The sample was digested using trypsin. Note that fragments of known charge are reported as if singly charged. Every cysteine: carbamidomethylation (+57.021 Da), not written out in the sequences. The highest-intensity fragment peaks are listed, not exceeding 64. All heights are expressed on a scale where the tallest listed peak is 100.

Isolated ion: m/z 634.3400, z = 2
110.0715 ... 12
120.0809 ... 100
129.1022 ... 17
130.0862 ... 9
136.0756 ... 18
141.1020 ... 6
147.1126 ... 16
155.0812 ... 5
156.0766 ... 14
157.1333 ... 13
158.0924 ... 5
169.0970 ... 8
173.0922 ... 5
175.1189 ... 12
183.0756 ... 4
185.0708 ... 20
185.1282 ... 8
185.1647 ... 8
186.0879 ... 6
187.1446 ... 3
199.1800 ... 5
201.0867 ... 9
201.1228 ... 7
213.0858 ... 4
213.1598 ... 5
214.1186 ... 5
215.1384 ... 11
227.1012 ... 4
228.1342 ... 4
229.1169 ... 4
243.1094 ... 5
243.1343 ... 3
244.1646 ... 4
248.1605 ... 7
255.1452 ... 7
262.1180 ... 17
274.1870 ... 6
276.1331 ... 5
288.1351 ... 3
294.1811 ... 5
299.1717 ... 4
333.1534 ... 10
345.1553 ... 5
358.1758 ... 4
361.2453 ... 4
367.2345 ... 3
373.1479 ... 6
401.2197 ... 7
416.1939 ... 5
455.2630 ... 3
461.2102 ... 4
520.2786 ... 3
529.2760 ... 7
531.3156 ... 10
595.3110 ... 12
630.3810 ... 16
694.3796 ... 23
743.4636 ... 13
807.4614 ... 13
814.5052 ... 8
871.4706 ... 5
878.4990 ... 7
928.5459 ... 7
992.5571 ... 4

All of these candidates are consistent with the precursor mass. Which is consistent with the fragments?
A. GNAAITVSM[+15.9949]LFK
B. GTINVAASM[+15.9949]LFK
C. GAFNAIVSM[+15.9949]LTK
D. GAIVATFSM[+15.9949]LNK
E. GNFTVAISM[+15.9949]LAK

Choice C (GAFNAIVSM[+15.9949]LTK).

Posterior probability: 99%
Peak identities:
120.08  immonium F
694.38  y6
129.10  y1-H2O
630.38  y6-CH4SO
147.11  y1
743.46  y7-CH4SO
807.46  y7
595.31  y5
531.32  y5-CH4SO
333.15  int(AFN)
130.09  y1-NH3
814.51  y8-CH4SO
878.50  y8
248.16  y2
928.55  y9-CH4SO
373.15  b4-NH3
276.13  b3
361.25  y3
299.17  int(NAI)
461.21  b5